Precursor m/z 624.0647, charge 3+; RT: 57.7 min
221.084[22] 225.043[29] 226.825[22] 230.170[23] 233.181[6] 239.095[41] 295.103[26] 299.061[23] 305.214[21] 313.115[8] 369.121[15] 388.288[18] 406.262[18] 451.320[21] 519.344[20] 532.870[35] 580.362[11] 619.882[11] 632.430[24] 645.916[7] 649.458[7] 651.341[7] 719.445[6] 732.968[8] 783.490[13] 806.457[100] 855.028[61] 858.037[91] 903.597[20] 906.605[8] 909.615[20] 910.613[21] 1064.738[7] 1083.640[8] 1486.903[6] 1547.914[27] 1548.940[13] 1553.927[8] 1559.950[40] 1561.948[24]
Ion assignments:
y1 451.320
y2 580.362
y4 806.457
y5²⁺ 619.882
y7²⁺ 732.968
b1 406.262
b2 519.344
b3 632.430
b4 1064.738
b4²⁺ 532.870
b6²⁺ 645.916
cleaved tag 305.214
Putative peptide: [+304.2071]-TLLK[+304.2071]PEEK[+304.2071]
Confidence: 99%
Mods: a TMTpro tag on the N-terminus, a TMTpro tag on K4 and a TMTpro tag on K8
Elemental formula: C67[13C]21H151N13[15N]6O23
Calculated monoisotopic mass: 1869.1757 Da
Mass error: -1.8 ppm
Share of listed intensity explained: 31%
Taxon: Bdellovibrio bacteriovorus

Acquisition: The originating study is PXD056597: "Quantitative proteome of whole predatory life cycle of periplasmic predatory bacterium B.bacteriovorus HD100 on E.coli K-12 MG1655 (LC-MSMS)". The specimen is from Bdellovibrio bacteriovorus HD100. Conditions of this sample: strain: HD100 and K-12 MG1655; material: cell pellet; genotype: wild type; medium: Ca/HEPES buffer. Protease: trypsin. Recorded on Orbitrap Fusion Lumos.